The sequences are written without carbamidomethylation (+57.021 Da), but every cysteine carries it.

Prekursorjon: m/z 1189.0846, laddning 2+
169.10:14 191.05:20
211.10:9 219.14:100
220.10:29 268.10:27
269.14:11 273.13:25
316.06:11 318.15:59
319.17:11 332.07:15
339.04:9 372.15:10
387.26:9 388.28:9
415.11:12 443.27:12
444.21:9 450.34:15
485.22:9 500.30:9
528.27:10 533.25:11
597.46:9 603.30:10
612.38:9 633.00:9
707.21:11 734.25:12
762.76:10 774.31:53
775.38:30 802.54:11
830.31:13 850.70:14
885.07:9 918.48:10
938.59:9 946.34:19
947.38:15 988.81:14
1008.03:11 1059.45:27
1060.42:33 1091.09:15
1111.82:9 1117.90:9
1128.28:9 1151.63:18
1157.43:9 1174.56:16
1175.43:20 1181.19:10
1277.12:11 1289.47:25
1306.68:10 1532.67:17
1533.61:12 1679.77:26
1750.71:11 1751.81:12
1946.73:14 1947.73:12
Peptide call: AFVLPVAFGWDDLGDWNGLER (near certain, 99%)
Theoretical neutral mass: 2376.1539 Da; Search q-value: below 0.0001; Protein match: Mannose-1-phosphate guanylyltransferase (GDP) (Tery_1856, Q114G2); Position in protein: 251-271; Organism: Trichodesmium erythraeum; Observed mass: 2376.155 Da
Marked peaks: 774.31 -> y6, 946.34 -> y8, 1059.45 -> y9, 1174.56 -> y10, 1289.47 -> y11, 1532.67 -> y13, 1679.77 -> y14, 1750.71 -> y15, 1946.73 -> y17, 219.14 -> b2, 318.15 -> b3, 528.27 -> b5, 1157.43 -> y10-NH3, 191.05 -> a2, 500.30 -> a5, 775.38 -> y6 iso1, 947.38 -> y8 iso1, 1533.61 -> y13 iso1, 1751.81 -> y15 iso1, 1947.73 -> y17 iso1

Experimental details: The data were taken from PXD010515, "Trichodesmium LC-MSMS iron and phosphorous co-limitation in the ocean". Sample organism: Trichodesmium erythraeum IMS101. The sample: strain: IMS101. The protease here was trypsin. Data were collected on Orbitrap Fusion. Fragment masses are of low resolution, good to about 0.5 m/z.